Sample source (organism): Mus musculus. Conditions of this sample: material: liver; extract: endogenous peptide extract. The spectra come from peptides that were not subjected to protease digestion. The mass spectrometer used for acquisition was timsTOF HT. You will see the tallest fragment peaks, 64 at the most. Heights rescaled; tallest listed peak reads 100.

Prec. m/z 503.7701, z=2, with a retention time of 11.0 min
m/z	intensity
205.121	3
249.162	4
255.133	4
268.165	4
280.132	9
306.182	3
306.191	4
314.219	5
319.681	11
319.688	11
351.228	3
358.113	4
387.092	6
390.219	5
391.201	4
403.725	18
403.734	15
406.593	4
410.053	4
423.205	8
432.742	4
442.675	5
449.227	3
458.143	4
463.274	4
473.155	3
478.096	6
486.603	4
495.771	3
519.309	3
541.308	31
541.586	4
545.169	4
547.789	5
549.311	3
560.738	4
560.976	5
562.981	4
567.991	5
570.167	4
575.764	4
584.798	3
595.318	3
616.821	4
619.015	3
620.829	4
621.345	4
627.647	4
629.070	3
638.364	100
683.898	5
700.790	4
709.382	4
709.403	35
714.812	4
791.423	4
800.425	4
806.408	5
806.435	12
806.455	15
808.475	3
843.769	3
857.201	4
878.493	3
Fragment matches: y5+ 541.308, y6+ 638.364, y6++ 319.688, y7+ 709.403, y8+ 806.455, y8++ 403.734, y6-NH3+ 621.345, b3-H2O+ 280.132, int. PAPPR 519.309
Sequence: EAPAPPRPTA
Estimated probability: 0.90
Modifications: none
Molecular formula: C44H71N13O14
Calculated monoisotopic mass: 1005.5243 Da
Precursor mass error: +1.3 ppm
Share of listed intensity explained: 47%
Organism: Mus musculus
Neutral mass: 1005.526 Da
Stretches of unproven order: E1-A2, P6-A10